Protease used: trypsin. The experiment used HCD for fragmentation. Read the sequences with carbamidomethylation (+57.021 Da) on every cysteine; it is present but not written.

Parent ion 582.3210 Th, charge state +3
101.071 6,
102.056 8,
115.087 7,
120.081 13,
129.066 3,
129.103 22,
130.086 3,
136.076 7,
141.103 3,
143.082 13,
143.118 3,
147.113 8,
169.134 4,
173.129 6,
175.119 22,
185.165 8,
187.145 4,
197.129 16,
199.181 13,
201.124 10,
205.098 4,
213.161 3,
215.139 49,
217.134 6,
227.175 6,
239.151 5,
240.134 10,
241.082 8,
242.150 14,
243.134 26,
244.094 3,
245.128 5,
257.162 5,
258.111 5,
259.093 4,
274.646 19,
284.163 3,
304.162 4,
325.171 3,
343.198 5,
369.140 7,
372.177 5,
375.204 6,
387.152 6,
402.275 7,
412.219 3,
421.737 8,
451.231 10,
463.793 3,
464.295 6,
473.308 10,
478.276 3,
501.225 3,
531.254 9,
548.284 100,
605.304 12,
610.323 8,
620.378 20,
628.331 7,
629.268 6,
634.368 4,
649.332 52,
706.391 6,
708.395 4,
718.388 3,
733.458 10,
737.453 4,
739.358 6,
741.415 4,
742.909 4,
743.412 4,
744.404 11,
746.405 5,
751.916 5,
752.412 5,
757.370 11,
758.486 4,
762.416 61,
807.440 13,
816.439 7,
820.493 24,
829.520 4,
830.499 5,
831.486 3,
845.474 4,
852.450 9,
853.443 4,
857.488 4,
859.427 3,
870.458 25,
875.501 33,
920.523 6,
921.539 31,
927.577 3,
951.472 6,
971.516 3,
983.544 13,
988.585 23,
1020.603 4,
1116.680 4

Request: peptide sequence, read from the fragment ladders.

The precursor has m/z 582.3210 and charge 3+, which gives a neutral mass of 1743.941 Da.

The y series goes from the C-terminus, and its starting value is water plus a proton (19.018):
y1 175.119: +156.101 = R
y2 304.162: +129.043 = E
y3 451.231: +147.069 = F
y4 548.284: +97.053 = P
y5 649.332: +101.048 = T
y6 762.416: +113.084 = L/I
y7 875.501: +113.085 = L/I
y8 988.585: +113.084 = L/I
y9 1116.680: +128.095 = K
Spacing between the final y ion and MH+: 628.27 = residues not identified by this step

The b ladder begins at 1.007 (a proton) and is read from the N-terminus:
b2 243.134: +242.127 = a gap (could be E + L/I, or K + N, in either order)
b3 372.177: +129.043 = E
b4 501.225: +129.048 = E
b6 757.370: +256.145 = a gap (could be K + Q, in either order)
b7 870.458: +113.088 = L/I
b8 983.544: +113.086 = L/I

Across the two ladders, b 501.225 to the complement of y 1116.680: 128.05 = Q

That gives [242.127 Da]EEQKLLLTPFER; these steps do not settle the rest. Read L as L or I.

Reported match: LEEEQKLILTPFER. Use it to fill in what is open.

242.127 = LE (calculated 242.127)
Calculated mass 1743.941 Da; observed 1743.941 Da.

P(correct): 99%
Assigned peaks:
548.284,y(4)+
762.416,y(6)+
649.332,y(5)+
215.139,a(2)+
875.501,y(7)+
243.134,b(2)+
870.458,b(7)+
988.585,y(8)+
175.119,y(1)+
274.646,y(4)++
120.081,F immonium
199.181,internal LI-CO
983.544,b(8)+
757.370,b(6)+
744.404,y(6)-H2O+
451.231,y(3)+
531.254,y(4)-NH3+
852.450,b(7)-H2O+
241.082,internal EE-H2O
102.056,E immonium
816.439,y(13)++
369.140,internal EEQ-H2O
739.358,b(6)-H2O+
387.152,internal EEQ
227.175,internal LI
217.134,internal PF-CO
101.071,Q immonium
752.412,y(12)++ M+1
751.916,y(12)++
257.162,internal QK
245.128,internal PF
258.111,internal EQ
372.177,b(3)+
743.412,y(12)-H2O++ M+1
1116.680,y(9)+
857.488,y(7)-H2O+
259.093,internal EE
304.162,y(2)+
742.909,y(12)-H2O++
325.171,y(5)++
501.225,b(4)+